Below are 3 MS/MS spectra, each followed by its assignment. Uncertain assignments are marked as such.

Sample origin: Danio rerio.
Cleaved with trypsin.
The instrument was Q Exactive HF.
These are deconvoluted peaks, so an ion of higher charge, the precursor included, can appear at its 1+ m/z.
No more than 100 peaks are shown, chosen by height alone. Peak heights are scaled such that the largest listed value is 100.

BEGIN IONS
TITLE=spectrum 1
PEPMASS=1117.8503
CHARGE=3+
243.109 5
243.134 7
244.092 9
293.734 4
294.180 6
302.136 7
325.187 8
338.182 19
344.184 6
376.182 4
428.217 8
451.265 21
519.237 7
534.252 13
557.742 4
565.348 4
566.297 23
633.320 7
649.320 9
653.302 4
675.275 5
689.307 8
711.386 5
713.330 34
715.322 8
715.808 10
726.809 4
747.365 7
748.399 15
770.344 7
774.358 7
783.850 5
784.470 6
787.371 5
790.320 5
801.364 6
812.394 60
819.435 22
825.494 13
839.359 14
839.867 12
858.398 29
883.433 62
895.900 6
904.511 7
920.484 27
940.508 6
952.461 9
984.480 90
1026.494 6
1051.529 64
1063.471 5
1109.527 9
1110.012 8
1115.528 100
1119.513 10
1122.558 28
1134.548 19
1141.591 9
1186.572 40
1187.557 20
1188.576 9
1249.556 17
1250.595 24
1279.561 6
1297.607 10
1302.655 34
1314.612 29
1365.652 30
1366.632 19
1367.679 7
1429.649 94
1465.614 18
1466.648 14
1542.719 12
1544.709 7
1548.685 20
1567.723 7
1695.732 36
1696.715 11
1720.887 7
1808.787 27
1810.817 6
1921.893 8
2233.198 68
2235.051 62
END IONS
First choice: SVC(+57.02)GFHLGYLDSETELIDQAMTAVM(+15.99)DLYR at M+1
Estimated probability: 0.99
Matched intensity: 67%
Fragment ions: 338.18 -> y2 | 451.27 -> y3 | 566.30 -> y4 | 713.33 -> y5 | 812.39 -> y6 | 883.43 -> y7 | 984.48 -> y8 | 1115.53 -> y9 | 1186.57 -> y10 | 1314.61 -> y11 | 1429.65 -> y12 | 715.32 -> y12++ | 1542.72 -> y13 | 801.36 -> b7 | 858.40 -> b8 | 1134.55 -> b10 | 1249.56 -> b11 | 1465.61 -> b13 | 783.85 -> b14++ | 1695.73 -> b15 | 1808.79 -> b16 | 1921.89 -> b17 | 748.40 -> y6-CH4SO | 819.44 -> y7-CH4SO | 920.48 -> y8-CH4SO | 1051.53 -> y9-CH4SO | 1122.56 -> y10-CH4SO | 1297.61 -> y11-NH3 | 1365.65 -> y12-CH4SO | 1548.69 -> b14-H2O | 839.36 -> b15-H2O++ | 895.90 -> b16-H2O++ | 952.46 -> b17-H2O++ | 1109.53 -> b20-H2O++ | 1110.01 -> b20-NH3++ | 243.13 -> internal EL | 244.09 -> internal DQ | 344.18 -> internal TEL | 839.87 -> b15-H2O++ iso1

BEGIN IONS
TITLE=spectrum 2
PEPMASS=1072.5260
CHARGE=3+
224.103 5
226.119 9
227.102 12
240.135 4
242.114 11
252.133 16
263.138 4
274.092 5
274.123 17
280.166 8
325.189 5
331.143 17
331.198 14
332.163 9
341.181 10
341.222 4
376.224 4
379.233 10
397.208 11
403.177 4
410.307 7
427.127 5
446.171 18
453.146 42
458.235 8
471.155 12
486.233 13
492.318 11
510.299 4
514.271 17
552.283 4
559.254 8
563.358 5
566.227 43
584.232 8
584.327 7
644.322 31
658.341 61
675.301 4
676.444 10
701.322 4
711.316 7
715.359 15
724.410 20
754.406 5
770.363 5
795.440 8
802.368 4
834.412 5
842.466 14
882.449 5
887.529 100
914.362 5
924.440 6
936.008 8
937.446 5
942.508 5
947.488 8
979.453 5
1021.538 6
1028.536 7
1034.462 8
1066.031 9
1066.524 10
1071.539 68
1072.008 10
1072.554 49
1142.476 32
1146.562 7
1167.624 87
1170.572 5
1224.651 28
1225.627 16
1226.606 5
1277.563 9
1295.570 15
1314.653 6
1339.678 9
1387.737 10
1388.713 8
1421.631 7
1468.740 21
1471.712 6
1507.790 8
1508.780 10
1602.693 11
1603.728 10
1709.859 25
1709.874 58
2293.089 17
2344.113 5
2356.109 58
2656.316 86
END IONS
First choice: IC(+57.02)GLDPNTTLGFYFEVVN(+0.98)QHNAPIPQGGR
Estimated probability: 0.55
Other possibilities: IC(+57.02)GLDPNTTLGFYFEVVNQ(+0.98)HNAPIPQGGR (prob. 0.15); IC(+57.02)GLDPNTTLGFYFEVVNQHN(+0.98)APIPQGGR (prob. 0.15); other (prob. 0.15)
These differ only in where the modification sits.
Fragment ions, taking the likeliest candidate: 514.27 -> y5 | 724.41 -> y7 | 795.44 -> y8 | 1388.71 -> y13 | 882.45 -> y16++ | 1066.03 -> y19++ | 1471.71 -> y27++ | 274.12 -> b2 | 331.14 -> b3 | 559.25 -> b5 | 770.36 -> b7 | 1066.52 -> y19++ iso1

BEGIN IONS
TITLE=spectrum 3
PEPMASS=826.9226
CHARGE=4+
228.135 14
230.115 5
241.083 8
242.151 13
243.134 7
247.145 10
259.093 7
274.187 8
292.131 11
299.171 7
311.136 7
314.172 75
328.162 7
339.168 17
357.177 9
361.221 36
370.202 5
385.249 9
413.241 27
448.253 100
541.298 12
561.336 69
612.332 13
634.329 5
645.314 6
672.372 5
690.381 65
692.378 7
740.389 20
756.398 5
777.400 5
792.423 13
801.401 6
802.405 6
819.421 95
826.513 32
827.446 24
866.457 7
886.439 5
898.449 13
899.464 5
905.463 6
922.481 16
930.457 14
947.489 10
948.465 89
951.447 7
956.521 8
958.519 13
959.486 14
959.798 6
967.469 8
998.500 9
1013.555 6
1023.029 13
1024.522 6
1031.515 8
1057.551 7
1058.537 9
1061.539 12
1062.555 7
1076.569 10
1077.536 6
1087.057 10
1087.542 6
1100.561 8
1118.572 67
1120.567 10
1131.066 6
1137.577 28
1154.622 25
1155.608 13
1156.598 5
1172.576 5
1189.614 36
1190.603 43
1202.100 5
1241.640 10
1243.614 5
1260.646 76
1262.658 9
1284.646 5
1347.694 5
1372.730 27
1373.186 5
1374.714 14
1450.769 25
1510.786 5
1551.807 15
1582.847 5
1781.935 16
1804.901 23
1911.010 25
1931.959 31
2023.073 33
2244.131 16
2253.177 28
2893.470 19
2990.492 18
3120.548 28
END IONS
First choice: no reliable match